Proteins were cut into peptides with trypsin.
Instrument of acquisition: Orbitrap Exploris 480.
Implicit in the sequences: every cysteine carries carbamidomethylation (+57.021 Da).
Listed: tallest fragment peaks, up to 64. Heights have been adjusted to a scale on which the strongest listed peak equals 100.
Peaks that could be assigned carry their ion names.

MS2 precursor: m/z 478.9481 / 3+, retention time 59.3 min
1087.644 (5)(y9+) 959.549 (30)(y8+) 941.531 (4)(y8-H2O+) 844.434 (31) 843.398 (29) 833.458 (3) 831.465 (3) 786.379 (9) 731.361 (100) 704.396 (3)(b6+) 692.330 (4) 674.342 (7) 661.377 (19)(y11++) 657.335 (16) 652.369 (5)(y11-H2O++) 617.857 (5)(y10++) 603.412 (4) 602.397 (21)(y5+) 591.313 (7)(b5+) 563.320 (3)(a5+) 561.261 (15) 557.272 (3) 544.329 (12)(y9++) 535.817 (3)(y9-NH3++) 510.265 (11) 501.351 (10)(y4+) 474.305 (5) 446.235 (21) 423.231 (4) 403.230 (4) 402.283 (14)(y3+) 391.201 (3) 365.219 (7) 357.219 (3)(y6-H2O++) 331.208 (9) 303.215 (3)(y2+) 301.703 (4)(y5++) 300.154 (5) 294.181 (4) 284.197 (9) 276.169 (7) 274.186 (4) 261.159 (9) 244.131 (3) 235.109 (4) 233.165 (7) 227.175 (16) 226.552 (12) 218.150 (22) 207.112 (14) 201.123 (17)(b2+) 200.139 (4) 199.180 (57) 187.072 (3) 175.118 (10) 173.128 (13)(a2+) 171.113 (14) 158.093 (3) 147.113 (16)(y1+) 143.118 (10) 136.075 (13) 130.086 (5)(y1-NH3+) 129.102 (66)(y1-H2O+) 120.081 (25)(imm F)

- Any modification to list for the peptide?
  No, there is none to report.

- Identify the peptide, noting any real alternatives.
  {"ISFKDIETVVRK": 0.99}

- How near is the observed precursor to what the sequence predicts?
  The calculated m/z is 478.9487, so the error is -1.2 ppm.